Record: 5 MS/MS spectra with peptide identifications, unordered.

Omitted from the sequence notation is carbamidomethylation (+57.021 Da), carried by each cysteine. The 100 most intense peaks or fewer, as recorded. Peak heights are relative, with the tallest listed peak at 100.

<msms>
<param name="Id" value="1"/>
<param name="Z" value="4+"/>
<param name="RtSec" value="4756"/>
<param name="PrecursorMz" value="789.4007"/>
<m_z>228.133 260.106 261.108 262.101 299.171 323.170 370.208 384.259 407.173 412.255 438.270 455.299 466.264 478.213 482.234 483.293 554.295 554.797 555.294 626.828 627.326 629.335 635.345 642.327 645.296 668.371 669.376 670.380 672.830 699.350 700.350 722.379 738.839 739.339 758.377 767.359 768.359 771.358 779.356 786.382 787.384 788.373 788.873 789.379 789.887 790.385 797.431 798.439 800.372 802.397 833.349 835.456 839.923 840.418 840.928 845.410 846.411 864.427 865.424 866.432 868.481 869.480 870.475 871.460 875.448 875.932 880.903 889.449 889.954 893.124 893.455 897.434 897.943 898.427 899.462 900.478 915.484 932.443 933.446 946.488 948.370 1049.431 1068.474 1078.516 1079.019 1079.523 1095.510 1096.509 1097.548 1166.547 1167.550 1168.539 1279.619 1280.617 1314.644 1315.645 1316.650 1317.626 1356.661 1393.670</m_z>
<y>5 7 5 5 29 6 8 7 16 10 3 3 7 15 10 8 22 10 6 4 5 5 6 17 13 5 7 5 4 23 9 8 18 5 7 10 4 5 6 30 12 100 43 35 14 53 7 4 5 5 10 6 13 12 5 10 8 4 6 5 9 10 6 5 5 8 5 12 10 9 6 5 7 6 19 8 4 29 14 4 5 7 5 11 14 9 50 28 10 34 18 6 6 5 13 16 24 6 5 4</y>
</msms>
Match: KQPNAQPQYLHGSKALNLAYSSIYGSYR - strong
Precursor error: -8.2 ppm; Cleavages seen: 9 of 27; Protein: Cytoplasmic FMR1-interacting protein 1 (CYFIP1, Q7L576); Position in protein: 879-906; Stretches of unproven order: K1-L16, G25-R28
Peak identities: y9 (1095.51) | y10 (1166.55) | int ALN (299.17) | y8 (932.44) | y9 13C (1096.51) | y10 13C (1167.55) | y8 13C (933.45) | y5 (645.30) | y7 (845.41) | y4 (482.23) | int ALNL (412.26) | y7 13C (846.41) | y6 (758.38) | y11 (1279.62) | y11 13C (1280.62) | y12 (1393.67)
Further peaks fit a co-eluting peptide: MFQAPPGAPPPHPQLYPGGTGGVLSGPPM(ox)GPK, 4+, precursor 789.15. Ions: b3 (407.17) | b4 (478.21) | y6 (642.33) | y7 (699.35) | y8 (786.38) | b8 (800.37) | y9 (899.46)

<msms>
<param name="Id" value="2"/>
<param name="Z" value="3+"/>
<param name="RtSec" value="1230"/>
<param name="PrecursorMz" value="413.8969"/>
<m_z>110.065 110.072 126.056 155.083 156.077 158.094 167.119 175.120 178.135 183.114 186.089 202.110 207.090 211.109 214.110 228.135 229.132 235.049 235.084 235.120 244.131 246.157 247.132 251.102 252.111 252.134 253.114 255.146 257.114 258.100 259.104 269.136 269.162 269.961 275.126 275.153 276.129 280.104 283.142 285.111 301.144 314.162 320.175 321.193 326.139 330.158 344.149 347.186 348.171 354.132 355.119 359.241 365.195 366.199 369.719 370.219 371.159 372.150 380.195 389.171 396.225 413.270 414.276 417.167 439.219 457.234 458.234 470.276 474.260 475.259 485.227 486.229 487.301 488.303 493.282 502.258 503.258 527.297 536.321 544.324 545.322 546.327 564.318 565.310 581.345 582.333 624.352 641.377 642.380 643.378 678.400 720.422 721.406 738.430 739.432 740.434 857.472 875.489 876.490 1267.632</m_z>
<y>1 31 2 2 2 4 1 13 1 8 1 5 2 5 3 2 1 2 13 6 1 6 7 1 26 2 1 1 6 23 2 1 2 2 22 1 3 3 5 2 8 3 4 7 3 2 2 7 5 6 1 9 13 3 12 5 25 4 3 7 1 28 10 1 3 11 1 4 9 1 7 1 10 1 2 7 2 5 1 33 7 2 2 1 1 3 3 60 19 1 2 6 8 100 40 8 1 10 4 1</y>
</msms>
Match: INHHPPGQIAR - very strong
Precursor error: +4.5 ppm; Cleavages seen: 9 of 10; Protein: Cyclin-Y (CCNY, Q8ND76); Position in protein: 86-96; Stretches of unproven order: I1-N2
Peak identities: y7 (738.43) | y6 (641.38) | y7 13C (739.43) | y5 (544.32) | imm. H (110.07) | int NH (252.11) | int HH (275.13) | y6 13C (642.38) | b3 (365.20) | y1 (175.12) | y7(2+) (369.72) | y8 (875.49) | y4 (487.30) | a4 (474.26) | y3 (359.24) | y7-NH3 (721.41) | y7 13C2 (740.43) | b4 (502.26) | int NHH (389.17) | b3-H2O (347.19) | int HH-CO (247.13) | b4-NH3 (485.23) | y5 13C (545.32) | y6(2+) (321.19) | y2 (246.16) | int HP (235.12) | y7(2+) 13C (370.22) | b2-NH3 (211.11) | int PGQ (283.14) | y5-NH3 (527.30) | b3-NH3 (348.17) | y8 13C (876.49) | y4-NH3 (470.28) | y1-NH3 (158.09) | y6-NH3 (624.35) | int HH 13C (276.13) | int PPGQ (380.20) | b3 13C (366.20) | b2 (228.14) | int PPG (252.13) | int PPGQIA (564.32) | int PG (155.08) | b4 13C (503.26) | y5 13C2 (546.33) | int PPGQI (493.28) | y6 13C2 (643.38) | a4 13C (475.26) | int NH 13C (253.11) | y4 13C (488.30) | b4-NH3 13C (486.23) | y2-NH3 (229.13) | int GQ (186.09) | int PGQI (396.23)

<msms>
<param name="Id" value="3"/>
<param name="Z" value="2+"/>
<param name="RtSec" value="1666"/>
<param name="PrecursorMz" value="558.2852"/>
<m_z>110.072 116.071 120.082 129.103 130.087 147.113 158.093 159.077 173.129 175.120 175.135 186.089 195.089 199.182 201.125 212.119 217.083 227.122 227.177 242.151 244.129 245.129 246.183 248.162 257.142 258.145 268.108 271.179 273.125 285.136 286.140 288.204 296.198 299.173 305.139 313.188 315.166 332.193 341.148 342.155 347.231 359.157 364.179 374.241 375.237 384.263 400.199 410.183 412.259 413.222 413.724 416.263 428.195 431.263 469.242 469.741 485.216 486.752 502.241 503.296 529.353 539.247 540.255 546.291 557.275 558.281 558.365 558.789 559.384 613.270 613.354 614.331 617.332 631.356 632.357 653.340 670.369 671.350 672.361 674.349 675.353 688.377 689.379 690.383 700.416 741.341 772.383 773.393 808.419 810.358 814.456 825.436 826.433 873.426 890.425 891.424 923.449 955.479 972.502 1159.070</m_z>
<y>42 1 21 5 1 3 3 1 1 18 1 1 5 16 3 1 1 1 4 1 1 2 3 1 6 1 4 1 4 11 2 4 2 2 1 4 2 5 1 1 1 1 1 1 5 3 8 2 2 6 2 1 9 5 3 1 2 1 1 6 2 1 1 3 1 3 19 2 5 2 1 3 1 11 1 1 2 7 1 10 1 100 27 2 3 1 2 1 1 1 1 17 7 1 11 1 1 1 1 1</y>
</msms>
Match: (ac)-TFHGQQSIR - very strong
Precursor error: +3.5 ppm; Cleavages seen: 8 of 8; Protein: Twinkle mtDNA helicase (TWNK, Q96RR1); Position in protein: 487-495; Stretches of unproven order: none
Peak identities: y6 (688.38) | imm. H (110.07) | y6 13C (689.38) | imm. F (120.08) | y1 (175.12) | y7 (825.44) | y5 (631.36) | int FH (285.14) | b3 (428.20) | a3 (400.20) | y7 13C (826.43) | y6-NH3 (671.35) | int FH-CO (257.14) | y7(2+) (413.22) | y4 (503.30) | int HG (195.09) | y3 (375.24) | y2 (288.20) | b2-H2O (273.13) | precursor(2+) (558.28) | y1-NH3 (158.09) | y5-NH3 (614.33) | int SI (201.13) | y6 13C2 (690.38) | b3-H2O (410.18) | int FH 13C (286.14) | b4 (485.22) | b5 (613.27) | y7(2+) 13C (413.72) | y6-H2O (670.37) | y5 13C (632.36) | int FH-CO 13C (258.15) | y2-NH3 (271.18) | b7-H2O (810.36) | b8-H2O (923.45) | a1 (116.07) | y8-NH3 (955.48) | int GQ (186.09) | y8 (972.50) | b6 (741.34) | int SI-CO (173.13) | int FHG (342.16) | y8(2+) (486.75)

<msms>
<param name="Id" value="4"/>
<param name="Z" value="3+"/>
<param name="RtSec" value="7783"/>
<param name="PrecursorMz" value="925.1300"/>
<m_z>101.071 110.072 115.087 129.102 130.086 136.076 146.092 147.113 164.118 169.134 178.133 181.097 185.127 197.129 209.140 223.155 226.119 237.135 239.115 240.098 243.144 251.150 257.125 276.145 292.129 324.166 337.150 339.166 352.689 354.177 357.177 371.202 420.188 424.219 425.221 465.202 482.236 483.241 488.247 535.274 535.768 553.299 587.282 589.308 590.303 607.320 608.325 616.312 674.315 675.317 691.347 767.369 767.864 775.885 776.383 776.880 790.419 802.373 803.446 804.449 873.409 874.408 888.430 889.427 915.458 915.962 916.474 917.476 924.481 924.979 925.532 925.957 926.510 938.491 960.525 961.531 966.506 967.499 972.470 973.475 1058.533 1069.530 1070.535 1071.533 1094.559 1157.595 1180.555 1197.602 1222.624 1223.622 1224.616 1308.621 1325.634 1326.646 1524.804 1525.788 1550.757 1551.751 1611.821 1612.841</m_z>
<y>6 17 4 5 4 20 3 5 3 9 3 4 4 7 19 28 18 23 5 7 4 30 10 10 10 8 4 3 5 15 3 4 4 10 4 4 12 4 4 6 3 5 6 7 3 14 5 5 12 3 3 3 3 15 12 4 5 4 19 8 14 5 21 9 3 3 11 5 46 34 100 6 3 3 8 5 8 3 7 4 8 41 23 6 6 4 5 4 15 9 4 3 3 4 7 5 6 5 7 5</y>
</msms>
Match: HIPTSAPVYQQPQQQPVAQSYGGYK selected as M+1 - strong
Cleavages seen: 17 of 24; Protein: LIM and SH3 domain protein 1 (LASP1, Q14847); Position in protein: 163-187; Stretches of unproven order: H1-I2, P3-A6, P12-Q13, G22-Y24
Peak identities: y10 (1069.53) | b2 (251.15) | a2 (223.16) | y10 13C (1070.54) | imm. Y (136.08) | b8 (803.45) | int QP (226.12) | imm. H (110.07) | int QQP (354.18) | y14(2+) (775.89) | b11 (1222.62) | b6 (607.32) | y8 (873.41) | int QQPQ (482.24) | y14(2+) 13C (776.38) | y6 (674.32) | int YQ (292.13) | int QQ (257.13) | y4 (424.22) | b11 13C (1223.62) | int PV-CO (169.13) | b8 13C (804.45) | b9 (966.51) | y9 (972.47) | int PV (197.13) | b6-H2O (589.31) | y10(2+) (535.27) | b10 (1094.56) | y14 (1550.76) | y5 (587.28) | y10 13C2 (1071.53) | imm. Q (101.07) | int PVYQQ (616.31) | int PTSAPV (553.30) | y8 13C (874.41) | y1 (147.11) | y11-NH3 (1180.56) | y14 13C (1551.75) | b7(2+) (352.69) | b6 13C (608.33) | y1-H2O (129.10) | y12 13C (1326.65) | y11 (1197.60) | b11 13C2 (1224.62) | y4 13C (425.22) | y14(2+) 13C2 (776.88) | int PVYQ (488.25) | y7 (802.37) | int QQPQ 13C (483.24) | y1-NH3 (130.09) | int YQQ (420.19) | y9 13C (973.48) | y6 13C (675.32) | y12 (1325.63) | y14-NH3(2+) (767.37) | y14-NH3(2+) 13C (767.86) | y12-NH3 (1308.62) | int PTSA (357.18)

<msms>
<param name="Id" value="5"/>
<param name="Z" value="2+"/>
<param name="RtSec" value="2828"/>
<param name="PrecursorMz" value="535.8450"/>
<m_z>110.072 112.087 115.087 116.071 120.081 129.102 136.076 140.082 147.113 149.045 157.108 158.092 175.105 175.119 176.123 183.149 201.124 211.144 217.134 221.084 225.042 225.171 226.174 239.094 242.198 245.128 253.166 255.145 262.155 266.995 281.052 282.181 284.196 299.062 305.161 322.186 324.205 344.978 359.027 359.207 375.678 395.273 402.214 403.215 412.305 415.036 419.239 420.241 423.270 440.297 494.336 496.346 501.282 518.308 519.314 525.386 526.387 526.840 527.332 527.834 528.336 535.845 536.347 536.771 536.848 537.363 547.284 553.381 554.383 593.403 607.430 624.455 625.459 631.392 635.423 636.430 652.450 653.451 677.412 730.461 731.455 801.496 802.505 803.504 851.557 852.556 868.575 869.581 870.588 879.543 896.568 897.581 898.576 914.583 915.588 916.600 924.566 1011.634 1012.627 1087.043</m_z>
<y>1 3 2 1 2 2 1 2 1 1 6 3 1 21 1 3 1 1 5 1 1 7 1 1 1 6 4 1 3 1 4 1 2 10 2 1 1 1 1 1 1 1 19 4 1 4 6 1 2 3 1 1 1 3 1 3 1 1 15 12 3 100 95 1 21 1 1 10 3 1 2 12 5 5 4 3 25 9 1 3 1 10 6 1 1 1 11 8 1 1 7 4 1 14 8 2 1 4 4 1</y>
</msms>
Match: RLAVLVPFR - very strong
Precursor error: -0.5 ppm; Cleavages seen: 8 of 8; Protein: Beta-1,4-galactosyltransferase 7 (B4GALT7, Q9UBV7); Position in protein: 94-102; Stretches of unproven order: none
Peak identities: precursor(2+) (535.85) | precursor(2+) 13C (536.35) | b6 (652.45) | y1 (175.12) | precursor(2+) 13C2 (536.85) | y3-NH3 (402.21) | precursor-NH3(2+) (527.33) | y8 (914.58) | a6 (624.46) | precursor-NH3(2+) 13C (527.83) | a8 (868.58) | b5 (553.38) | y7 (801.50) | b6 13C (653.45) | a8 13C (869.58) | y8 13C (915.59) | b8 (896.57) | y3 (419.24) | int PF (245.13) | y1-H2O (157.11) | y7 13C (802.51) | int PF-CO (217.13) | y5 (631.39) | a6 13C (625.46) | b6-NH3 (635.42) | y3-NH3 13C (403.22) | b2-NH3 (253.17) | a5 (525.39) | y1-NH3 (158.09) | b5 13C (554.38) | imm. R-NH3 (112.09) | y6 (730.46) | b6-NH3 13C (636.43) | precursor-NH3(2+) 13C2 (528.34) | y4 (518.31) | b4 (440.30) | imm. F (120.08) | y2-NH3 (305.16) | b4-NH3 (423.27) | int LAV (284.20) | a8 13C2 (870.59) | y4 13C (519.31) | y7 13C2 (803.50) | a4 (412.31) | y3 13C (420.24) | b3-NH3 (324.21) | y1 13C (176.12) | a5 13C (526.39) | a2 (242.20) | y4-NH3 (501.28) | b8-NH3 (879.54) | precursor-H2O(2+) (526.84) | y2 (322.19)

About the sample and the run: Derived from Homo sapiens. The experiment used HCD for fragmentation.